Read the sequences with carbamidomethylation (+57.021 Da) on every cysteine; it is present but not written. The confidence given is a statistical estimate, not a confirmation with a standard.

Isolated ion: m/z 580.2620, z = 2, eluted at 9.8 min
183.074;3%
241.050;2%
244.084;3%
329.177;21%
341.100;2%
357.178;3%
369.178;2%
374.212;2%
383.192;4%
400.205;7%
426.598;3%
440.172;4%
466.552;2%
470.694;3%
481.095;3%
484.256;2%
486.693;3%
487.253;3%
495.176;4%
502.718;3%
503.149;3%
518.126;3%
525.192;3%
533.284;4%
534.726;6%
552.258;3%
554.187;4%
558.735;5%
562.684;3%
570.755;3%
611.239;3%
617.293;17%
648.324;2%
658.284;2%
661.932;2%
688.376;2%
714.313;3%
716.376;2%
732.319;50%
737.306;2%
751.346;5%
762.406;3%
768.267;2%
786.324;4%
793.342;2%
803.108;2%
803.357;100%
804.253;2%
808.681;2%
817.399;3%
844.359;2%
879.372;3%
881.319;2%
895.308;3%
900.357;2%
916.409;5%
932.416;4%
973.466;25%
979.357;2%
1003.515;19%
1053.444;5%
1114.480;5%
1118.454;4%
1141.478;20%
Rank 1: GEGLADDQGAAR
Confidence in the match: 0.90
Lower-ranked matches: none
Modified residues: none; Chemical formula: C45H74N16O20; Matched intensity: 53%; Cleavages seen: 5 of 11; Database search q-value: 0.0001; Protein match: DNA replication licensing factor MCM6 (PDIGIT_LOCUS1889, A0A9W4XHM4); Protein positions: 940-951; Organism: Periconia digitata; Precursor neutral mass: 1158.509 Da
Fragment matches: y8 (803.357), y7 (732.319), y10 (973.466), a4 (329.177), y6 (617.293), b8 (786.324), b4 (357.178), y7-H2O (714.313), y4 (374.212)

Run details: Sample origin: Periconia digitata. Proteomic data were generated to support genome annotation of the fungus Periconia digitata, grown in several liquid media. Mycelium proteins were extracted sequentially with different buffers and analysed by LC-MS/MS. Protease for the digest: trypsin. The spectra were recorded on timsTOF Pro.